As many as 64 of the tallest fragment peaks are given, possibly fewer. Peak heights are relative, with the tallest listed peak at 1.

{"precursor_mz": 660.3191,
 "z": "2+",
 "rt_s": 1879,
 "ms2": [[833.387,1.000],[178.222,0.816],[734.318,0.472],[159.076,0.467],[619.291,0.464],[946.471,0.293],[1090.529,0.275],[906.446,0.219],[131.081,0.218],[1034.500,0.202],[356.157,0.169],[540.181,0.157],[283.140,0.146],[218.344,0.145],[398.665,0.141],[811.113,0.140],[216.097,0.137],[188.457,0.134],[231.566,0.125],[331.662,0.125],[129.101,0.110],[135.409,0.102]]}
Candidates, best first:
1) SAAGSIVDNGSWR - almost certain, 99%
Mods: none | Precursor error: -2.2 ppm | Share of listed intensity explained: 58% | Bond coverage: 6 of 12 | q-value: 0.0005 | Observed mass: 1318.624 Da | Residues the ladder does not order: S1-A2, G4-S5, N9-R13
Explained peaks: a2 131.081 | b2 159.076 | internal AGS 216.097 | b5-18 356.157 | y5 619.291 | y6 734.318 | y7 833.387 | y8 946.471 | y10 1090.529

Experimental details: Peptides were produced with trypsin as the protease. Mass spectrometer Orbitrap Fusion Lumos, fragmentation HCD.